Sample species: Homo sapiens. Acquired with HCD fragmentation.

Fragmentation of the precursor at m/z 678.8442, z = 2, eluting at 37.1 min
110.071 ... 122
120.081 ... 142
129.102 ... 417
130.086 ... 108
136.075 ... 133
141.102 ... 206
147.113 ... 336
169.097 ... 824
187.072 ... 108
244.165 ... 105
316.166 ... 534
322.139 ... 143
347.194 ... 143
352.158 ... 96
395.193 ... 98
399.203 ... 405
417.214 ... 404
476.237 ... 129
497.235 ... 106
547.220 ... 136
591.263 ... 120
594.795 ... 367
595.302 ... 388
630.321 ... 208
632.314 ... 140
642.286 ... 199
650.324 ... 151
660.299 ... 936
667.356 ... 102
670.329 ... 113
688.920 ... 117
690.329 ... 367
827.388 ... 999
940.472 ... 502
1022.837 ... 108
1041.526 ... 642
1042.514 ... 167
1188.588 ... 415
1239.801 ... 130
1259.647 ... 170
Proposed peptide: PAFTIHVDEAEK
Confidence: near certain, 99%
Calculated monoisotopic mass: 1355.6721 Da | Mass error: +1.3 ppm | Intensity explained: 74% | Observed mass: 1355.674 Da | Residues whose order the peaks leave open: A10-E11
Peak assignments:
110.071 ... 122 (immonium H)
120.081 ... 142 (immonium F)
129.102 ... 417 (y(1)-18)
130.086 ... 108 (y(1)-17)
136.075 ... 133 (?)
141.102 ... 206 (a(2))
147.113 ... 336 (y(1))
169.097 ... 824 (b(2))
187.072 ... 108 (?)
244.165 ... 105 (?)
316.166 ... 534 (b(3))
322.139 ... 143 (?)
347.194 ... 143 (y(3))
352.158 ... 96 (?)
395.193 ... 98 (?)
399.203 ... 405 (b(4)-18)
417.214 ... 404 (b(4))
476.237 ... 129 (y(4))
497.235 ... 106 (?)
547.220 ... 136 (?)
591.263 ... 120 (y(5))
594.795 ... 367 (y(10)^2)
595.302 ... 388 (y(10)^2 iso1)
630.321 ... 208 (y(11)^2)
632.314 ... 140 (?)
642.286 ... 199 (?)
650.324 ... 151 (?)
660.299 ... 936 (?)
667.356 ... 102 (b(6))
670.329 ... 113 (parent-17^2)
688.920 ... 117 (?)
690.329 ... 367 (y(6))
827.388 ... 999 (y(7))
940.472 ... 502 (y(8))
1022.837 ... 108 (?)
1041.526 ... 642 (y(9))
1042.514 ... 167 (?)
1188.588 ... 415 (y(10))
1239.801 ... 130 (?)
1259.647 ... 170 (y(11))